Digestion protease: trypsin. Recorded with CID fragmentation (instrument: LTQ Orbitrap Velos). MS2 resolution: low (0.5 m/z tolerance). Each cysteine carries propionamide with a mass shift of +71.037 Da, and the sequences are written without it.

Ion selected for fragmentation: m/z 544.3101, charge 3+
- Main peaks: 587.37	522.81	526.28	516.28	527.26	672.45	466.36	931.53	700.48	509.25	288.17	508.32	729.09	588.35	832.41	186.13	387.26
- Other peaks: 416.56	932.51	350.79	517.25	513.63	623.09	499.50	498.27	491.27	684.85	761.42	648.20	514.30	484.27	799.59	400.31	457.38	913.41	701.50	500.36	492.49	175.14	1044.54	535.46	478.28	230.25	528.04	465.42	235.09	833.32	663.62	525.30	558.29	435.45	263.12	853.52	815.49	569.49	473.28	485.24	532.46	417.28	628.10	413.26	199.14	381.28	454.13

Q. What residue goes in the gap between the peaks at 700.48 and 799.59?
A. Between the peaks lies a gap of 99.11, matching valine (V), for which the residue mass is 99.07.

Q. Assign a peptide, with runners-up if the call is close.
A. DFNTAVLAVLAEVIR, probability 99%

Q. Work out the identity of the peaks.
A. [(587.37, "y5"), (522.81, "b10²⁺"), (516.28, "y4"), (672.45, "b13²⁺"), (466.36, "b9²⁺"), (931.53, "b9"), (700.48, "y6"), (288.17, "y2"), (729.09, "b14²⁺"), (588.35, "y5 iso1"), (832.41, "b8"), (387.26, "y3"), (416.56, "b8²⁺"), (932.51, "b9 iso1"), (350.79, "y6²⁺"), (517.25, "y4 iso1"), (623.09, "b12²⁺"), (498.27, "y4-H2O"), (684.85, "y13²⁺"), (761.42, "b7"), (648.20, "b6"), (799.59, "y7"), (400.31, "y7²⁺"), (457.38, "b9-H2O²⁺"), (701.50, "y6 iso1"), (175.14, "y1"), (1044.54, "b10"), (478.28, "b4"), (235.09, "a2"), (833.32, "b8 iso1"), (558.29, "b11²⁺"), (263.12, "b2"), (853.52, "y8-NH3"), (628.10, "y12²⁺"), (381.28, "b7²⁺")]